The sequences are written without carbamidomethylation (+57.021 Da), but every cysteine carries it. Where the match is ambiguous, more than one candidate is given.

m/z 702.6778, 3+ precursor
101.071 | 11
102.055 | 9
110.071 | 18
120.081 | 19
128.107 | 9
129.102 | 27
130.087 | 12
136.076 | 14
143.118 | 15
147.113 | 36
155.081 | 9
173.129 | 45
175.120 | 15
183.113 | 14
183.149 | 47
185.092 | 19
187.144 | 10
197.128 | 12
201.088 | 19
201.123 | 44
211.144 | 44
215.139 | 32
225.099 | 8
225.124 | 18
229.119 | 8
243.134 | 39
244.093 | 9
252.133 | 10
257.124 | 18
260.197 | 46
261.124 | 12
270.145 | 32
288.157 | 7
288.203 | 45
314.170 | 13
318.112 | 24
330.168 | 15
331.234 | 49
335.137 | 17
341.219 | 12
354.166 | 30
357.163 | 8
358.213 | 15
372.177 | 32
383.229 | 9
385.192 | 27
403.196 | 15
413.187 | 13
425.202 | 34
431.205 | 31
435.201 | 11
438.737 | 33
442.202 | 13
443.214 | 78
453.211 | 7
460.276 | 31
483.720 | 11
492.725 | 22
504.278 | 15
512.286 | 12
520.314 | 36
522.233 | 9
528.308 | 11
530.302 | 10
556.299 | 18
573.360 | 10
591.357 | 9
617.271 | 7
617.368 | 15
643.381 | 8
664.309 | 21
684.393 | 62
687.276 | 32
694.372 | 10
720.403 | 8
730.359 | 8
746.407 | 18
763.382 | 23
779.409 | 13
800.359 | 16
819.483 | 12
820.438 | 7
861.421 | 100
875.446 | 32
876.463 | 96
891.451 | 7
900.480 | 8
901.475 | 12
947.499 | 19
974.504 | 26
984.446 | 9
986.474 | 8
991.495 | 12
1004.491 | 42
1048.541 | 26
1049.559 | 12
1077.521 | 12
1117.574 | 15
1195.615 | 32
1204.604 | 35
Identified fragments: 147.11 y(1)+ +K; 260.20 y(2)+ +I; 520.31 y(4)+ +PY; 591.36 y(5)+ +A; 779.41 y(7)+ +GM; 876.46 y(8)+ +P; 438.74 y(8)++; 991.50 y(9)+ +D; 225.10 b(2)+ +HS; 453.21 b(4)+ +VE; 687.28 b(6)+ +SM(+15.99); 800.36 b(7)+ +I; 664.31 b(12)++; 129.10 y(1)-H2O+; 130.09 y(1)-NH3+; 435.20 b(4)-H2O+; 522.23 b(5)-H2O+; 335.14 b(6)-H2O++; 442.20 b(8)-H2O++; 984.45 b(9)-H2O+; 492.73 b(9)-H2O++; 330.17 internal TLD; 617.27 internal PGMAPY; 102.06 imm E; 110.07 imm H; 136.08 imm Y
Best candidate: HSVESM(+15.99)ITTLDPGMAPYIK (confidence 0.99)
Molecular formula: C92H148N22O30S2 | Calculated mass: 2105.0173 Da | Intensity explained: 25% | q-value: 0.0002 | Neutral mass: 2105.012 Da | Order taken from the database: H1-S2, V3-E4, S5-M6, T8-L10, G13-M14, P16-Y17

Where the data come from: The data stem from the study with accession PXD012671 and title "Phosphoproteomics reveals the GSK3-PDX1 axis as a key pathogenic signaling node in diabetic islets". Species in the dataset: Homo sapiens and Mus musculus. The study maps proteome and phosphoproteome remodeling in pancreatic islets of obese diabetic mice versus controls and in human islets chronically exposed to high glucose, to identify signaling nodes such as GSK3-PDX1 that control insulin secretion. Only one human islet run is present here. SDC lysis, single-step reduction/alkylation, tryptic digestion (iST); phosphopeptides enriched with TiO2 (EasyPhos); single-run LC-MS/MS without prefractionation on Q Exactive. The sample: material: pancreatic islets. The proteins had been digested by trypsin. The mass spectrometer used was Q Exactive, with HCD as the fragmentation method.